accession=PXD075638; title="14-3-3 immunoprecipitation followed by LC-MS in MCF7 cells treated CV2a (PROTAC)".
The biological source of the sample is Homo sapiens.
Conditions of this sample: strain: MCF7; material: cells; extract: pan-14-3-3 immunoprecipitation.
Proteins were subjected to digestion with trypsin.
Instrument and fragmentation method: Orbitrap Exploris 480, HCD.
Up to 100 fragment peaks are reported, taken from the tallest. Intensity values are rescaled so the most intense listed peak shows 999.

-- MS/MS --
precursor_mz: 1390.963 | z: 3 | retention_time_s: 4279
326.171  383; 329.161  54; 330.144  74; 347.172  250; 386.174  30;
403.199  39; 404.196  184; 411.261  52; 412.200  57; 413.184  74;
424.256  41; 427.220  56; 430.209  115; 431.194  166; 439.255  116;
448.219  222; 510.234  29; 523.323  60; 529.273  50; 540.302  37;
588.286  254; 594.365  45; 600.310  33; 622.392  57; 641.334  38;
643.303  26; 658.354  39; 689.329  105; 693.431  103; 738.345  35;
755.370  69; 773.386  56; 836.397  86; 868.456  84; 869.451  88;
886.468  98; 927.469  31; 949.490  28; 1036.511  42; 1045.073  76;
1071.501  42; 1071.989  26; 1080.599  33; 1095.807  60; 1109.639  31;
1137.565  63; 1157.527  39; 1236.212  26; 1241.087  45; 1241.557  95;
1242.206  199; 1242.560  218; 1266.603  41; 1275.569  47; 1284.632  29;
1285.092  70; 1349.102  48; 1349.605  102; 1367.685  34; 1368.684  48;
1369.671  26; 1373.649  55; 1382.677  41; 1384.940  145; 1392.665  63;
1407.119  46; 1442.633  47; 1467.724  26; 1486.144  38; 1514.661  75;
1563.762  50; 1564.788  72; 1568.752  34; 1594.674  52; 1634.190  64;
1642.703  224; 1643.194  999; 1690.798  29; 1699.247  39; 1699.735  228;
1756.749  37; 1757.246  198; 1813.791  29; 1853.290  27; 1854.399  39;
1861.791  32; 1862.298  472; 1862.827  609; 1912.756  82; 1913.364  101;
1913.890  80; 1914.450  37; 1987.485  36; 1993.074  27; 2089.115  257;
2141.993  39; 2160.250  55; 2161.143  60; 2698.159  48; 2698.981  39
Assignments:
y30^2+: 1643.19
y34^2+: 1862.30
PID internal: 326.17
y5: 588.29
b3: 347.17
y31^2+: 1699.74
b4: 448.22
y32^2+: 1757.25
y3: 404.20
b4-NH3: 431.19
parent-H2O^3+: 1384.94
PIDL internal: 439.26
b4-H2O: 430.21
y6: 689.33
y24^2+: 1349.61
b8: 886.47
y22^2+: 1241.56
b8-NH3: 869.45
y7: 836.40
b8-H2O: 868.46
y28^2+: 1514.66
b3-NH3: 330.14
y23^2+: 1285.09
b7-H2O: 755.37
y30-H2O^2+: 1634.19
y10: 1137.57
TPID internal: 427.22
b7: 773.39
b3-H2O: 329.16
y29^2+: 1594.67
y24: 2698.16
y35^3+: 1275.57
y26^2+: 1442.63
y25^2+: 1407.12
y18^2+: 1071.50
y9: 1036.51
y11: 1266.60
y20^2+: 1157.53
b6: 658.35
y18: 2141.99
y27^2+: 1486.14
b6-NH3: 641.33
y33^2+: 1813.79
y8: 949.49
y34-H2O^2+: 1853.29
Rank 1: QAFTPIDLPC[Carbamidomethyl]GSADESPAGDREC[Carbamidomethyl]Q[Deamidated]TSLETSIFTPSPC[Carbamidomethyl]K (about even, 45%); alternatively something else (about even, 55%)
Neutral mass: 4169.867 Da